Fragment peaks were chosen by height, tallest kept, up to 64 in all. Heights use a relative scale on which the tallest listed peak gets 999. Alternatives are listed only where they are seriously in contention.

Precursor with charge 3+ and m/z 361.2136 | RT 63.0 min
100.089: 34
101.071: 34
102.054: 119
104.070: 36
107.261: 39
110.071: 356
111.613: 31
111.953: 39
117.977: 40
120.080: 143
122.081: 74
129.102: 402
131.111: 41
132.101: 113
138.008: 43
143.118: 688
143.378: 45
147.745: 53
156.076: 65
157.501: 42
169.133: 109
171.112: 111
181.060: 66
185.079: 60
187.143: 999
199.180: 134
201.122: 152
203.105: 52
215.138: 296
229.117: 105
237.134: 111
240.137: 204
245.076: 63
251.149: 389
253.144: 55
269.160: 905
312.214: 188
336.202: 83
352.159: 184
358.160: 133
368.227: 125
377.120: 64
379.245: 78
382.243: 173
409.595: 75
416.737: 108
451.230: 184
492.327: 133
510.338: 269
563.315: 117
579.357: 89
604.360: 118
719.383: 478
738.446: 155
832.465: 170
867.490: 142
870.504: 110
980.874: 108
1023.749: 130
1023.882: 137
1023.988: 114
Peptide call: TLEDLKLHL
How sure: uncertain, 60%
Also possible: TLEDLKIHL (outside chance, 35%)
The sequence fits with Ile and with Leu.
Labelled peaks (first sequence): 132.101 -> y1, 269.160 -> y2, 382.243 -> y3, 510.338 -> y4, 312.214 -> y5(2+), 738.446 -> y6, 867.490 -> y7, 215.138 -> b2, 251.149 -> y2-H2O, 492.327 -> y4-H2O, 187.143 -> a2, 358.160 -> internal LED, 379.245 -> internal KLH, 102.054 -> imm(E), 110.071 -> imm(H)

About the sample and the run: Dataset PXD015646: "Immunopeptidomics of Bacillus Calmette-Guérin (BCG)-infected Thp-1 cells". Recorded for this sample: organism: Homo sapiens infected with Mycobacterium bovis BCG; strain: THP-1; material: macrophage-like cells (PMA-differentiated); treatment: infection with BCG-GFP; extract: HLA class I-bound peptides (W6/32 immunoprecipitation); fraction: pooled odd HPLC fractions. Undigested sample; no protease applied. Instrument | Orbitrap Fusion Lumos.